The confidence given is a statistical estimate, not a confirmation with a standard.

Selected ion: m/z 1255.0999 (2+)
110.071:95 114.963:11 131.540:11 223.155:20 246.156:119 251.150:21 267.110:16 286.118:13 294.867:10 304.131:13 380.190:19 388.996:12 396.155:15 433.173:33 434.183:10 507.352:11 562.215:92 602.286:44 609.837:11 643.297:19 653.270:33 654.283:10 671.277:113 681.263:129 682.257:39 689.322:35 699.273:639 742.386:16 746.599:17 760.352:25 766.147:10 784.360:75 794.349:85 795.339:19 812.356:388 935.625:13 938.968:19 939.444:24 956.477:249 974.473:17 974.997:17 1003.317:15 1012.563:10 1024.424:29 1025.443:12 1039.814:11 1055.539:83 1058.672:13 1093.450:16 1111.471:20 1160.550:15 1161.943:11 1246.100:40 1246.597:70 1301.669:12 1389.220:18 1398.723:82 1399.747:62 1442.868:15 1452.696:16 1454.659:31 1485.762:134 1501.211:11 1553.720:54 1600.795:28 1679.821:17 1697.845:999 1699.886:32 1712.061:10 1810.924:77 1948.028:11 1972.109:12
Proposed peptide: [Acetyl]-FNEEHIPDSPFVVPVASPSGDAR
Confidence: 0.99
Alternative assignments: n/a
Mods: acetylation on the N-terminus | Chemical formula: C112H165N29O37 | Calculated mass: 2508.1921 Da | Intensity explained: 89% | Backbone bonds with an ion: 16 of 22 | Source protein: Filamin-A (FLNA, P21333) | Residues: 2311-2333 | Order taken from the database: F11-V12, P14-V15, P18-D21, A22-R23
Assigned peaks: 246.156 y2 | 602.286 y6 | 689.322 y7 | 760.352 y8 | 956.477 y10 | 1055.539 y11 | 1301.669 y13 | 1398.723 y14 | 1485.762 y15 | 1600.795 y16 | 1697.845 y17 | 1810.924 y18 | 1948.028 y19 | 1160.550 y22++ | 304.131 b2 | 433.173 b3 | 562.215 b4 | 699.273 b5 | 812.356 b6 | 1024.424 b8 | 1111.471 b9 | 1454.659 b12 | 1553.720 b13 | 939.444 y10-NH3 | 1679.821 y17-H2O | 286.118 b2-H2O | 681.263 b5-H2O | 682.257 b5-NH3 | 794.349 b6-H2O | 795.339 b6-NH3 | 1093.450 b9-H2O | 671.277 a5 | 784.360 a6 | 1246.100 parent-H2O++ | 1246.597 parent-NH3++ | 223.155 internal-HI-CO | 251.150 internal-HI | 267.110 internal-EH | 380.190 internal-EHI | 110.071 imm(H)

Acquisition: Organism(s): Homo sapiens. Proteins were cut into peptides with trypsin. Fragmentation was carried out by HCD.